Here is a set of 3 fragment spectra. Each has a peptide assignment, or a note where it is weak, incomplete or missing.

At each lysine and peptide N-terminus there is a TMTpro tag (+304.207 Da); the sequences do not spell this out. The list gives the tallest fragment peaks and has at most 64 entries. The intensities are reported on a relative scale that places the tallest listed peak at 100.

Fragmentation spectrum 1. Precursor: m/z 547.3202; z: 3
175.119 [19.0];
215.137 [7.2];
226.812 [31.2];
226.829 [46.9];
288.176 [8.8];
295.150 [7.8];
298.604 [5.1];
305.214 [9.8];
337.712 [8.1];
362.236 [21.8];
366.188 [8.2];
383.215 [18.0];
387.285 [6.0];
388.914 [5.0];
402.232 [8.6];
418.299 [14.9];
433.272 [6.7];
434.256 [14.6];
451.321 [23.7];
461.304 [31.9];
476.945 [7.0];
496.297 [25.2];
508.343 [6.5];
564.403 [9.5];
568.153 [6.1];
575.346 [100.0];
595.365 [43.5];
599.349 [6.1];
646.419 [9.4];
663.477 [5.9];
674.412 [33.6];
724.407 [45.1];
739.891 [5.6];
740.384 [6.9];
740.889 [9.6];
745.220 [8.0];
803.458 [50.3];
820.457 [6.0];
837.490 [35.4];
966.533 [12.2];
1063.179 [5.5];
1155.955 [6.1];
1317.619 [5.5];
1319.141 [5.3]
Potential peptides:
- GVNVEIEVIAHR (confidence 0.65)
- GVNVEIEVLAHR (confidence 0.35)
The I/L forms fit the peaks equally well.
Interpreted peaks under the best match:
175.119 [19.0] y1;
215.137 [7.2] ?;
226.812 [31.2] ?;
226.829 [46.9] ?;
288.176 [8.8] ?;
295.150 [7.8] y2-NH3;
298.604 [5.1] ?;
305.214 [9.8] whole tag;
337.712 [8.1] ?;
362.236 [21.8] b1;
366.188 [8.2] y3-NH3;
383.215 [18.0] y3;
387.285 [6.0] ?;
388.914 [5.0] ?;
402.232 [8.6] ?;
418.299 [14.9] ?;
433.272 [6.7] ?;
434.256 [14.6] ?;
451.321 [23.7] ?;
461.304 [31.9] b2;
476.945 [7.0] ?;
496.297 [25.2] y4;
508.343 [6.5] ?;
564.403 [9.5] ?;
568.153 [6.1] ?;
575.346 [100.0] b3;
595.365 [43.5] y5;
599.349 [6.1] ?;
646.419 [9.4] a4;
663.477 [5.9] ?;
674.412 [33.6] b4;
724.407 [45.1] y6;
739.891 [5.6] ?;
740.384 [6.9] ?;
740.889 [9.6] ?;
745.220 [8.0] ?;
803.458 [50.3] b5;
820.457 [6.0] ?;
837.490 [35.4] y7;
966.533 [12.2] y8;
1063.179 [5.5] ?;
1155.955 [6.1] ?;
1317.619 [5.5] ?;
1319.141 [5.3] ?

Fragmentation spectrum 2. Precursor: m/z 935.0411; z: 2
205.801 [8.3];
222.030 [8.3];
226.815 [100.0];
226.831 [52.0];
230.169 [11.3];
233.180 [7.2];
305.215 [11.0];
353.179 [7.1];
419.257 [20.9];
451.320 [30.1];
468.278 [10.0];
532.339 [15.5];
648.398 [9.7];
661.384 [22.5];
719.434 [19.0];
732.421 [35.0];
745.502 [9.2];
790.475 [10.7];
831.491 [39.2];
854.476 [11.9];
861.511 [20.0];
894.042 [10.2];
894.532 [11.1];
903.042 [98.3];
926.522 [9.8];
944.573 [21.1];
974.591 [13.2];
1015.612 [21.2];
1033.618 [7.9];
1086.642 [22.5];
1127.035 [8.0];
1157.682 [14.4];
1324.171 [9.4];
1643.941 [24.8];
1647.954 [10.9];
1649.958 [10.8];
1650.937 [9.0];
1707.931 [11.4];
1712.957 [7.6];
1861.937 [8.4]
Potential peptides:
- NIEAVLAAANM[+15.9949]K (confidence 0.90)
- NIEAVLAASNMK (confidence 0.10)
More than one sequence is compatible with the scan.
Interpreted peaks under the best match:
205.801 [8.3] ?;
222.030 [8.3] ?;
226.815 [100.0] ?;
226.831 [52.0] ?;
230.169 [11.3] ?;
233.180 [7.2] ?;
305.215 [11.0] whole tag;
353.179 [7.1] ?;
419.257 [20.9] b1;
451.320 [30.1] y1;
468.278 [10.0] ?;
532.339 [15.5] b2;
648.398 [9.7] y3-CH4SO;
661.384 [22.5] b3;
719.434 [19.0] y4-CH4SO;
732.421 [35.0] b4;
745.502 [9.2] ?;
790.475 [10.7] y5-CH4SO;
831.491 [39.2] b5;
854.476 [11.9] y5;
861.511 [20.0] y6-CH4SO;
894.042 [10.2] ?;
894.532 [11.1] ?;
903.042 [98.3] precursor-CH4SO 2+;
926.522 [9.8] precursor-NH3 2+;
944.573 [21.1] b6;
974.591 [13.2] y7-CH4SO;
1015.612 [21.2] b7;
1033.618 [7.9] ?;
1086.642 [22.5] b8;
1127.035 [8.0] ?;
1157.682 [14.4] b9;
1324.171 [9.4] ?;
1643.941 [24.8] ?;
1647.954 [10.9] ?;
1649.958 [10.8] ?;
1650.937 [9.0] ?;
1707.931 [11.4] ?;
1712.957 [7.6] ?;
1861.937 [8.4] ?

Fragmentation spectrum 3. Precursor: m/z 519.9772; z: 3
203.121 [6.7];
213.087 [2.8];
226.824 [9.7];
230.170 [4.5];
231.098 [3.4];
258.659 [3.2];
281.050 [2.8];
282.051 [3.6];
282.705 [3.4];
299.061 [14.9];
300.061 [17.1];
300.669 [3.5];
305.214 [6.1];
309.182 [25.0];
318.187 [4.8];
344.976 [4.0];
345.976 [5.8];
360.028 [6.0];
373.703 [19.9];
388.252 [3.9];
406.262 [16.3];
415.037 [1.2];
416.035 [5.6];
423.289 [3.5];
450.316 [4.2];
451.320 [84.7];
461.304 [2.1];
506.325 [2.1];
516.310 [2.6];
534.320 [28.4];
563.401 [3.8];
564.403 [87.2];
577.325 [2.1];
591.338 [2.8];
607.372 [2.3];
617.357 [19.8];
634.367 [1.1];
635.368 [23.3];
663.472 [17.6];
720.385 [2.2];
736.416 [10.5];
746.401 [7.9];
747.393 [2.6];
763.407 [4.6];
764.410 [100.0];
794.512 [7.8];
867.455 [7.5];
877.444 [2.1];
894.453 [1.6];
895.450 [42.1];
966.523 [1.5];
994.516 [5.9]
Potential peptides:
- TQTEMVLK (confidence 0.99)
Interpreted peaks:
203.121 [6.7] ?;
213.087 [2.8] internal TE-H2O;
226.824 [9.7] ?;
230.170 [4.5] ?;
231.098 [3.4] internal TE;
258.659 [3.2] ?;
281.050 [2.8] ?;
282.051 [3.6] ?;
282.705 [3.4] y2 2+;
299.061 [14.9] ?;
300.061 [17.1] ?;
300.669 [3.5] ?;
305.214 [6.1] whole tag;
309.182 [25.0] ?;
318.187 [4.8] ?;
344.976 [4.0] ?;
345.976 [5.8] ?;
360.028 [6.0] ?;
373.703 [19.9] ?;
388.252 [3.9] ?;
406.262 [16.3] b1;
415.037 [1.2] ?;
416.035 [5.6] ?;
423.289 [3.5] ?;
450.316 [4.2] ?;
451.320 [84.7] y1;
461.304 [2.1] ?;
506.325 [2.1] a2;
516.310 [2.6] b2-H2O;
534.320 [28.4] b2;
563.401 [3.8] ?;
564.403 [87.2] y2;
577.325 [2.1] ?;
591.338 [2.8] ?;
607.372 [2.3] a3;
617.357 [19.8] b3-H2O;
634.367 [1.1] ?;
635.368 [23.3] b3;
663.472 [17.6] y3;
720.385 [2.2] ?;
736.416 [10.5] a4;
746.401 [7.9] b4-H2O;
747.393 [2.6] ?;
763.407 [4.6] ?;
764.410 [100.0] b4;
794.512 [7.8] y4;
867.455 [7.5] a5;
877.444 [2.1] b5-H2O;
894.453 [1.6] ?;
895.450 [42.1] b5;
966.523 [1.5] a6;
994.516 [5.9] b6

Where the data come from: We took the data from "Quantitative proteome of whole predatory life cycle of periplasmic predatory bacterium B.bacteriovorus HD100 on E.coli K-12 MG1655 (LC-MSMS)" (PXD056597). Source organism: Bdellovibrio bacteriovorus HD100. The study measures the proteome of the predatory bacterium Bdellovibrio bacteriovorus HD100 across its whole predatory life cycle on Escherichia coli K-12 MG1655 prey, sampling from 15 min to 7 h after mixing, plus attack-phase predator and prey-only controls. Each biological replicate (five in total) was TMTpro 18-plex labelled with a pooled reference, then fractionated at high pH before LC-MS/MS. For digestion, trypsin was used. Data acquired on Orbitrap Fusion Lumos.